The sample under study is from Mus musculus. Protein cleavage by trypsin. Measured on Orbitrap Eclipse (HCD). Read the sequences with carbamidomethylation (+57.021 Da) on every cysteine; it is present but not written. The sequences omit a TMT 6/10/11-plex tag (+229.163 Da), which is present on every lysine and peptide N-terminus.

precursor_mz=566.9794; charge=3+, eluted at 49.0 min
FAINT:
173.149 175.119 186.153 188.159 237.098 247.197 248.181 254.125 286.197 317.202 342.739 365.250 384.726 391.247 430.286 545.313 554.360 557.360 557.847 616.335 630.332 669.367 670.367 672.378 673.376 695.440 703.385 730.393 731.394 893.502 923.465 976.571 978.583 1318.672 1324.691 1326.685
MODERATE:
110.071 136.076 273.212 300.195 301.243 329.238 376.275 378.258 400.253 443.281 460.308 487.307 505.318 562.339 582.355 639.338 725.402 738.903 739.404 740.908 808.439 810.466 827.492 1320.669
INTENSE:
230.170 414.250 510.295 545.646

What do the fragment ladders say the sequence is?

Precursor m/z 566.9794, charge 3+, neutral mass 1697.916 Da.

Beginning at water plus a proton (19.018), read the y ions from the C-terminus:
y1 376.275: +357.257 = K(+229.16)
y2 505.318: +129.043 = E
y3 562.339: +57.021 = G
y4 725.402: +163.063 = Y
Last y -> MH+ (whole peptide): 973.52 = a gap, not read here

The b series goes from the N-terminus, and its starting value is a proton (1.007):
b1 329.238: +328.231 = V with the terminal +229.16
b2 443.281: +114.043 = N
b ion 827.492: +384.211 = a gap, not read here

Between the cleavages of b 827.492 and y 725.402, by the precursor mass: 147.04 = M(+15.99)

From these steps alone: VN{384.211}M[Oxidation]YGEK.

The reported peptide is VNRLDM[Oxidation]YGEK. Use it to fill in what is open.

- RLD: calculated 384.212, observed 384.211
Calculated mass 1697.918 Da; observed 1697.916 Da.

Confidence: 99%
Matched peaks: 376.28 y(1); 505.32 y(2); 562.34 y(3); 725.40 y(4); 329.24 b(1); 443.28 b(2); 300.20 b(3)²⁺; 827.49 b(5); 414.25 b(5)²⁺; 487.31 y(2)-H2O; 545.31 y(3)-NH3; 808.44 y(5)-CH4SO; 923.47 y(6)-CH4SO; 582.36 b(3)-NH3; 695.44 b(4)-NH3; 810.47 b(5)-NH3; 301.24 a(1); 545.65 precursor-CH4SO³⁺; 136.08 immonium Y; 230.17 tag ion